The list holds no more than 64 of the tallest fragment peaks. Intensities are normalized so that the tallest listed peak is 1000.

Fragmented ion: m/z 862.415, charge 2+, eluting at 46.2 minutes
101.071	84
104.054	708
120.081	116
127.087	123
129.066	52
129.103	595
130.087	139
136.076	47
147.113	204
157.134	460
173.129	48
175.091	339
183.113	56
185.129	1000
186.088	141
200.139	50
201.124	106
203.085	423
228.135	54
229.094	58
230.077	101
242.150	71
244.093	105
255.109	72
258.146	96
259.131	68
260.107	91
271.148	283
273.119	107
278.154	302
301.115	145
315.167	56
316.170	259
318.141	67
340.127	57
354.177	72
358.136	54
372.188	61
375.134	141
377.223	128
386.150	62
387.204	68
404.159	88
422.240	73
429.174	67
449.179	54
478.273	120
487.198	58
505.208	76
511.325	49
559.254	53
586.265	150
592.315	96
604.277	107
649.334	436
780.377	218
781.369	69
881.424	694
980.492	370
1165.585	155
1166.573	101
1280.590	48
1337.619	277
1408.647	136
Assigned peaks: y1 (147.113); y2 (278.154); y3 (377.223); y4 (478.273); y5 (592.315); y6 (649.334); y7 (780.377); y8 (881.424); y9 (980.492); y11 (1165.585); y12 (1280.590); y13 (1337.619); y14 (1408.647); b2 (185.129); b3 (316.170); b4 (387.204); b6 (559.254); y1-H2O (129.103); y1-NH3 (130.087); a2 (157.134); AG internal (129.066); VT-CO internal (173.129); AM-CO internal (175.091); VT-H2O internal (183.113); GQ internal (186.088); QV-CO internal (200.139); VT internal (201.124); AM internal (203.085); QV internal (228.135); GDG internal (230.077); AGD internal (244.093); GNT-H2O internal (255.109); MAG internal (260.107); GNT internal (273.119); DGQ internal (301.115); NTV internal (315.167); GDGQ internal (358.136); GNTV internal (372.188); MAGD internal (375.134); TMGN internal (404.159); Q immonium (101.071); M immonium (104.054)
Putative peptide: IAMAGDGQVTMGNTVMK, secure, 99%
Molecular formula: C70H122N20O24S3; Share of listed intensity explained: 82%; Precursor neutral mass: 1722.815 Da; Stretches of unproven order: I1-A2, G7-Q8

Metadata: The proteins had been digested by trypsin. Spectra were acquired on Q Exactive.